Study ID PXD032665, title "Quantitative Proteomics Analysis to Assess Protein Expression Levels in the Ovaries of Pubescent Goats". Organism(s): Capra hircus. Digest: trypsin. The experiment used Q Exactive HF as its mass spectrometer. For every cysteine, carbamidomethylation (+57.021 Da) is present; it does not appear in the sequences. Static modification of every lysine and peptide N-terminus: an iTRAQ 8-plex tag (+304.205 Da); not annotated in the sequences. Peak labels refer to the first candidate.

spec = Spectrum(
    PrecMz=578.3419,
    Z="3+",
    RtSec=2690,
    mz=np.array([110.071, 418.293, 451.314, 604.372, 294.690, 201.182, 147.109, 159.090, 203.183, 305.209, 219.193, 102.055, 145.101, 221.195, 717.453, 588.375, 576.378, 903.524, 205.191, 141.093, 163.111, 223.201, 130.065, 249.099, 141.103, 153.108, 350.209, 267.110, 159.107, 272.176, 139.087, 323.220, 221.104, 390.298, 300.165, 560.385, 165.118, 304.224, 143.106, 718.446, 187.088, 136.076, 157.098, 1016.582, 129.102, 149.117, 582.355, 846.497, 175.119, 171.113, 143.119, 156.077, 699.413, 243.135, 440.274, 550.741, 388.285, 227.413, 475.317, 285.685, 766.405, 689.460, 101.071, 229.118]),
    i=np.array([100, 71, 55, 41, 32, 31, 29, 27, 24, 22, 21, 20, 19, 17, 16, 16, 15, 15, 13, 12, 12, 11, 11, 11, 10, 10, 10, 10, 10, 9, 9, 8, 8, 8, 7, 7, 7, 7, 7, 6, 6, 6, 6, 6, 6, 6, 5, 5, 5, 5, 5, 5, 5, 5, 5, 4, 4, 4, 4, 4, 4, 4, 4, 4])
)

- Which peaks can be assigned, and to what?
  y1 +K at 451.314, y2 +H at 588.375, y2++ at 294.690, b1 +L at 418.293, b2 +W at 604.372, b3 +I at 717.453, b4 +E at 846.497, b5 +G at 903.524, y3-H2O at 699.413, y3-H2O++ at 350.209, a1 at 390.298, a2 at 576.378, a3 at 689.460, int. GI-CO at 143.119, int. GI at 171.113, int. IE at 243.135, int. EH-H2O at 249.099, int. EH at 267.110, E immonium at 102.055, H immonium at 110.071, W immonium at 159.090, intact tag at 305.209

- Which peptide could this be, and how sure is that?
  1) LWIEGIEHK - confident